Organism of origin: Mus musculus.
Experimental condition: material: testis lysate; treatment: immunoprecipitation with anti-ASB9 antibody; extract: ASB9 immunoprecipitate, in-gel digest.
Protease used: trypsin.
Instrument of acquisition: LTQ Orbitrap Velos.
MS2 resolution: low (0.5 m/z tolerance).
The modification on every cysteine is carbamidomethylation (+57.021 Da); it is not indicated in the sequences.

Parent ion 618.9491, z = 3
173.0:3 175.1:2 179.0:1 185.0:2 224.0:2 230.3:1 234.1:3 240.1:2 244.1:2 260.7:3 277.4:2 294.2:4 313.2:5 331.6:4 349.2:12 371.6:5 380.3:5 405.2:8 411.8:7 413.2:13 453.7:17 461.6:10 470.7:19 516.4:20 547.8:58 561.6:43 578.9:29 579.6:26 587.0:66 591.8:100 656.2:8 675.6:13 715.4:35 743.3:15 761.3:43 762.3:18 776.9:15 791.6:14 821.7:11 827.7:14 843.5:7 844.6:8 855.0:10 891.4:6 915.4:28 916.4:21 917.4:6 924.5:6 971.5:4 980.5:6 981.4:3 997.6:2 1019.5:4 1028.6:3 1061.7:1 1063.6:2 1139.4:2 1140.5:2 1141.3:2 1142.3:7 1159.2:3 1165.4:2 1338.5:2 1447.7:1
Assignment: GREEDSSPGPQSQSHRT
P(correct): 99%
Other contenders: none in contention
PTMs: none
Molecular formula: C72H115N27O31
Monoisotopic mass: 1853.8252 Da
Mass error: +0.1 ppm
Share of listed intensity explained: 63%
Cleavages seen: 9 of 16
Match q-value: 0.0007
Measured neutral mass: 1853.825 Da
Stretches of unproven order: G1-R2, E3-D5, P8-G9, S12-S14, H15-R16
Identified fragments: y3 +HRT at 413.2; y6 +SQS at 715.4; y7 +Q at 843.5; y8++ +P at 470.7; y10++ +PG at 547.8; y11++ +S at 591.8; y15++ at 821.7; b5 at 587.0; b5++ at 294.2; b7 +SS at 761.3; b9 +PG at 915.4; b11 +PQ at 1140.5; b16+++ at 579.6; y9-NH3 at 980.5; b6-H2O at 656.2; b7-H2O at 743.3; b11-H2O++ at 561.6; b7 iso1 at 762.3; y9-NH3 iso1 at 981.4; b11 iso1 at 1141.3